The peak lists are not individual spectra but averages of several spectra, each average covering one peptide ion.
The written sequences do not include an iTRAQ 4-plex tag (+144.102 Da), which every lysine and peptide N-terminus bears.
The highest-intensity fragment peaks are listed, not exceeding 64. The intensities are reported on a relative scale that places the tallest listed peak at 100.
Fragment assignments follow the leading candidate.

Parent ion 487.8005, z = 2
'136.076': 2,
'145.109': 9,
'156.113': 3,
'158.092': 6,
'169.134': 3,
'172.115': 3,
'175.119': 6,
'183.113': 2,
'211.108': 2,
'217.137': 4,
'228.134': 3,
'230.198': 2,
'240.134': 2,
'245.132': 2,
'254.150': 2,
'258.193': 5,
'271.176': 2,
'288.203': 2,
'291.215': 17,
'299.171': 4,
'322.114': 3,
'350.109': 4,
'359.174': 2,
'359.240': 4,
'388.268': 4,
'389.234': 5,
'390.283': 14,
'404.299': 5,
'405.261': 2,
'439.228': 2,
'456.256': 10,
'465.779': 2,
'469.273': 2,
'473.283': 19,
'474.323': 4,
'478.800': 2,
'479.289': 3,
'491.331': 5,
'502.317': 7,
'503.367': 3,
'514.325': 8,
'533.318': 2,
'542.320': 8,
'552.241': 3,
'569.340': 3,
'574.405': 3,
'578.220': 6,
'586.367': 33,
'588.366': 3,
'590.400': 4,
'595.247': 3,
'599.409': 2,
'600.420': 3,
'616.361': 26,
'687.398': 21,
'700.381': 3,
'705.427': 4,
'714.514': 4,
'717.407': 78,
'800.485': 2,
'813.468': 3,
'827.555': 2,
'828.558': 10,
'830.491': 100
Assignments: 175.119 = y1 +R; 288.203 = y2 +L; 359.240 = y3 +A; 473.283 = y4 +N; 586.367 = y5 +I; 717.407 = y6 +M; 258.193 = b1 +L; 389.234 = b2 +M; 502.317 = b3 +I; 616.361 = b4 +N; 687.398 = b5 +A; 800.485 = b6 +L; 158.092 = y1-17; 271.176 = y2-17; 456.256 = y4-17; 569.340 = y5-17; 700.381 = y6-17; 230.198 = a1; 474.323 = a3; 588.366 = a4; 478.800 = precursor-18^2; 479.289 = precursor-17^2; 217.137 = internal MI-28; 228.134 = internal IN; 245.132 = internal MI; 299.171 = internal INA; 359.174 = internal MIN; 145.109 = tag ion
Candidate sequences: {"LMINALR": "very high, 99%"}
Mods: only the fixed ones
Elemental formula: C40[13C]3H79N12[15N]O10S
Cleavages seen: 6 of 6
Order not shown by the fragments: none

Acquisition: Species of origin: Plasmodium falciparum. The method of fragmentation was HCD.